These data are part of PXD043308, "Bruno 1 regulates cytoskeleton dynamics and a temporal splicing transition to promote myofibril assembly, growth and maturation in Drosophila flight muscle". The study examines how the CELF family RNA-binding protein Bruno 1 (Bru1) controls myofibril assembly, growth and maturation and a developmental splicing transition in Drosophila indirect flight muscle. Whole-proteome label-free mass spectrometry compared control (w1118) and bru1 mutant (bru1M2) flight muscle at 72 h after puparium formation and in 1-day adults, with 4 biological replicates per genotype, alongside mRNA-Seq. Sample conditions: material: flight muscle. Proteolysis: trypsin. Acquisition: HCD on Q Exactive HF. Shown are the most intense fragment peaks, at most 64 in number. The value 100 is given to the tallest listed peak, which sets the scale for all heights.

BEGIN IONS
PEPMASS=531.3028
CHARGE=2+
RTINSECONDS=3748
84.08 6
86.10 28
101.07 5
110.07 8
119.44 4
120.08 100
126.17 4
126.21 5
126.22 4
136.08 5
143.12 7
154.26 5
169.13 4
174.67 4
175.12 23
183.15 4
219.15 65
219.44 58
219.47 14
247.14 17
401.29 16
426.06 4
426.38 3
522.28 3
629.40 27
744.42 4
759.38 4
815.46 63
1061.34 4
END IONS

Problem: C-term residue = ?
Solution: R (arginine).

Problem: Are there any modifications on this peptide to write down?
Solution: No modifications to list.

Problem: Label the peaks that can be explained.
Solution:
- 120.08: imm F
- 219.15: a2
- 815.46: y7
- 86.10: imm L/I
- 629.40: y5
- 175.12: y1
- 247.14: b2
- 401.29: y3

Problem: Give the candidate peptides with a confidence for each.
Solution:
* FVADLDLIR: 99%

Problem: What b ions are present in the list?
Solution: b2.

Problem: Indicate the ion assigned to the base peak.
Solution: What appears at m/z 120.08 is imm F, namely the immonium ion of phenylalanine.

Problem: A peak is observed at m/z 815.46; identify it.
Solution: The m/z 815.46 peak is y7, meaning the last 7 residues (ADLDLIR), charge 1+.